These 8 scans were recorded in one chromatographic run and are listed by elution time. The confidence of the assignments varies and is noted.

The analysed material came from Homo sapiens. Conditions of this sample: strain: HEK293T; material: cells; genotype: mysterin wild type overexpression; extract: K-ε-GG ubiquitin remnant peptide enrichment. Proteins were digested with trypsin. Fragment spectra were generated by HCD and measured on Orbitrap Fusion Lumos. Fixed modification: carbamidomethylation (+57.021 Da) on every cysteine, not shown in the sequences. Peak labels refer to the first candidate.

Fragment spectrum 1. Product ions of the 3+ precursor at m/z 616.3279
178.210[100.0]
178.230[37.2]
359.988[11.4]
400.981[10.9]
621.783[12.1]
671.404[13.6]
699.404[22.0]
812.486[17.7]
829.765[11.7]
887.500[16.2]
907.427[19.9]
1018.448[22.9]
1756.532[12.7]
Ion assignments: y7 = 907.427, b7 = 699.404, b8 = 812.486, y8-NH3 = 1018.448, a7 = 671.404
Best candidate: KIEATGVIQSCAK(+114.04)EAK, probability 0.55
Measured neutral mass: 1845.962 Da

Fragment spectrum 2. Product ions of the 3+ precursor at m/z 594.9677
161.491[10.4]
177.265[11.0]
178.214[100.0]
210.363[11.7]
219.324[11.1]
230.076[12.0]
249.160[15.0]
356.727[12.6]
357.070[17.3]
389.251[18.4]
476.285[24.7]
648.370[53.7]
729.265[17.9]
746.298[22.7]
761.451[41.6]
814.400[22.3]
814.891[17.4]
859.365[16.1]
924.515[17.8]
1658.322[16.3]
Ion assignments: y2 = 389.251, y3 = 476.285, y5 = 648.370, y6 = 761.451, y7 = 924.515, b7 = 746.298, b8 = 859.365, b7-NH3 = 729.265
Best candidate: INSDDSNLYLTASK(+114.04)K, probability 0.90
Protein match: Ras-related protein Rab-34 (RAB34, Q9BZG1)
Taxon: Homo sapiens
Measured neutral mass: 1781.881 Da
Order not fixed by the main ion series: I1-N7, T11-A12, K14-K15

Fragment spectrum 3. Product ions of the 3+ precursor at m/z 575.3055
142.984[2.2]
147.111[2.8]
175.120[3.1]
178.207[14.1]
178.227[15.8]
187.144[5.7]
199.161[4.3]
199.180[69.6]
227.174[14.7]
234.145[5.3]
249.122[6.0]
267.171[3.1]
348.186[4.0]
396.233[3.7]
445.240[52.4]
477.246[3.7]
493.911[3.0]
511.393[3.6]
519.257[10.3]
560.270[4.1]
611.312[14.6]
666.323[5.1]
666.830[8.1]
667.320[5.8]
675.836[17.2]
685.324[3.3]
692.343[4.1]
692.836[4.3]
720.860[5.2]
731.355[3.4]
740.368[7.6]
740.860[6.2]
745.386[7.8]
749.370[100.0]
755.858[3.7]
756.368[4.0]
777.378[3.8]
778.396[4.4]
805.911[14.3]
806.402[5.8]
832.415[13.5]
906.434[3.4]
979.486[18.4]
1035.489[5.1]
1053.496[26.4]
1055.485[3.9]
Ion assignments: y1 = 147.111, y2 = 234.145, y3 = 348.186, y4 = 445.240, y5 = 560.270, y7 = 745.386, y8 = 832.415, y9 = 979.486, y10 2+ = 611.312, y11 2+ = 675.836, y12 2+ = 749.370, y13 2+ = 805.911, b2 = 227.174, y11-H2O 2+ = 666.830, y11-NH3 2+ = 667.320, y12-H2O 2+ = 740.368, y12-NH3 2+ = 740.860, a2 = 199.180, K(+114.04)FS internal = 477.246, FEK(+114.04) internal = 519.257, FEK(+114.04)F internal = 666.323
Best candidate: LIFEK(+114.04)FSGKDPNSK, probability 0.99
Protein match: DNA-dependent protein kinase catalytic subunit (PRKDC, P78527)
Taxon: Homo sapiens
Measured neutral mass: 1722.895 Da
Order not fixed by the main ion series: G8-K9

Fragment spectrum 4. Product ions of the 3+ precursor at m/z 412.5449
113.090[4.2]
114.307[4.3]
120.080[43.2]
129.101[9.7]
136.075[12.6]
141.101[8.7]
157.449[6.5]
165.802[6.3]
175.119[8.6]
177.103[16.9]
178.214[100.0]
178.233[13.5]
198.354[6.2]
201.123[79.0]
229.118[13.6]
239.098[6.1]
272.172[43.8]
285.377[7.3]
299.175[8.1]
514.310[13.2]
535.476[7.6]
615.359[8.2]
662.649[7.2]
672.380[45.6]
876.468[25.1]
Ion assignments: y1 = 175.119, y2 = 272.172, y3 = 514.310, y4 = 615.359, y5 = 672.380, y7 = 876.468, b2 = 229.118, y4-H2O 2+ = 299.175, a2 = 201.123, F immonium = 120.080
Best candidate: DLMGFGTK(+114.04)PR, probability 0.99
Protein match: Serine/threonine-protein kinase mTOR (MTOR, P42345)
Taxon: Homo sapiens
Measured neutral mass: 1234.613 Da
Order not fixed by the main ion series: D1-L2, G4-F5

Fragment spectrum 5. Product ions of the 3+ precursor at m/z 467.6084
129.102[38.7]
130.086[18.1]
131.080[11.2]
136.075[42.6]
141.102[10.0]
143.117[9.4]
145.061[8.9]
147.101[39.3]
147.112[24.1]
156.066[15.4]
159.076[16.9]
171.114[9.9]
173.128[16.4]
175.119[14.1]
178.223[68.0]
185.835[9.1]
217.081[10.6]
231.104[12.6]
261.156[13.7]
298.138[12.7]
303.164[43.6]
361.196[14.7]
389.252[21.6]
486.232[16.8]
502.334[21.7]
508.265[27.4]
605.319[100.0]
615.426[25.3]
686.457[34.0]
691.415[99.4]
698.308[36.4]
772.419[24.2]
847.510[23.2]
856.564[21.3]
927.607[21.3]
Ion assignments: y1 = 147.112, y2 = 389.252, y3 = 502.334, y4 = 615.426, y5 = 686.457, y7 = 856.564, y8 = 927.607, b2 = 159.076, y1-H2O = 129.102, y1-NH3 = 130.086, a2 = 131.080
Best candidate: GTDTVAGLALIK(+114.04)K, probability 0.98
Protein match: Nicotinamide phosphoribosyltransferase (NAMPT, P43490)
Taxon: Homo sapiens
Measured neutral mass: 1399.803 Da
Order not fixed by the main ion series: G1-T2, D3-V5, G7-L8

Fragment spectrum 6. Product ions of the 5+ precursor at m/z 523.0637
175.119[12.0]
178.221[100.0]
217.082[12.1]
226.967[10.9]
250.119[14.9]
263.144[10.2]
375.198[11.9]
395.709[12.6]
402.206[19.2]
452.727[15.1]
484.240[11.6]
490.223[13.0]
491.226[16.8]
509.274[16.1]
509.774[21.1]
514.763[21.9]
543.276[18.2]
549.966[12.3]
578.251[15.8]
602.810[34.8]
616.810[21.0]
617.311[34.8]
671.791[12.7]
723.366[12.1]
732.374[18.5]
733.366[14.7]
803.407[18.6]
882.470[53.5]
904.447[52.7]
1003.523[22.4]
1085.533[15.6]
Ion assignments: y1 = 175.119, y3 = 375.198, y4 = 490.223, y5 = 732.374, y6 = 803.407, y6 2+ = 402.206, y7 = 904.447, y7 2+ = 452.727, y8 = 1003.523, y19 3+ = 733.366, b10 2+ = 514.763, b11 = 1085.533, b11 2+ = 543.276, b12 2+ = 616.810, b14 2+ = 723.366, b8-H2O 2+ = 395.709
Best candidate: DKVAGHSLGYGFVNYVTAK(+114.04)DAER, probability 0.99
Protein match: ELAV-like protein 1 (ELAVL1, Q15717)
Taxon: Homo sapiens
Measured neutral mass: 2610.282 Da
Order not fixed by the main ion series: D1-A4, G5-Y10, V13-N14, A21-E22

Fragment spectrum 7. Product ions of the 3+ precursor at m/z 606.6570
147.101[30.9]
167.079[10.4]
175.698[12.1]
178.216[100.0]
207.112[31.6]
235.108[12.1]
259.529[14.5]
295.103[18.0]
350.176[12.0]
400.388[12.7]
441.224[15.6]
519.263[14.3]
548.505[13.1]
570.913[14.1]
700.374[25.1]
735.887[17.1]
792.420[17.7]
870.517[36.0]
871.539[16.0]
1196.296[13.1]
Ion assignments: y6 = 870.517, y10 2+ = 700.374, y11 2+ = 735.887, y12 2+ = 792.420, b2 = 235.108, a2 = 207.112
Best candidate: SFLALDWDPDLKK(+114.04)R, probability 0.45 / SFLALDWDPDLK(+114.04)KR, probability 0.40
Protein match: Ubiquitin carboxyl-terminal hydrolase 15 (USP15, Q9Y4E8)
Taxon: Homo sapiens
Measured neutral mass: 1816.949 Da

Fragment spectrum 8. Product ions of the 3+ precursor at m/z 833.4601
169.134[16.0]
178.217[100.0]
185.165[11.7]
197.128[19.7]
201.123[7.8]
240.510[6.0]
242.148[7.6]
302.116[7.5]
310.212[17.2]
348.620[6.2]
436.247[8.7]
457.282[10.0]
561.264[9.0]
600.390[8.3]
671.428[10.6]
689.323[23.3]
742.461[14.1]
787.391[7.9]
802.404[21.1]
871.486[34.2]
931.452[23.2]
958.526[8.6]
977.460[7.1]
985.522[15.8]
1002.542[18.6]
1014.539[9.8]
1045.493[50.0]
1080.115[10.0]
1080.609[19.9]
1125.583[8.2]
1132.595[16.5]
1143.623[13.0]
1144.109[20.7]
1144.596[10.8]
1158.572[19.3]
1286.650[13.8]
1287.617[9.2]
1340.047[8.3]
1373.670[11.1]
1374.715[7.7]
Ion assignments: y8 = 871.486, y8 2+ = 436.247, y9 = 985.522, y10 = 1132.595, y11 = 1374.715, y20 2+ = 1143.623, a2 = 185.165
Best candidate: VIGPEPTGFLLK(+114.04)FNPSLNVVDK, probability 0.60
Measured neutral mass: 2497.358 Da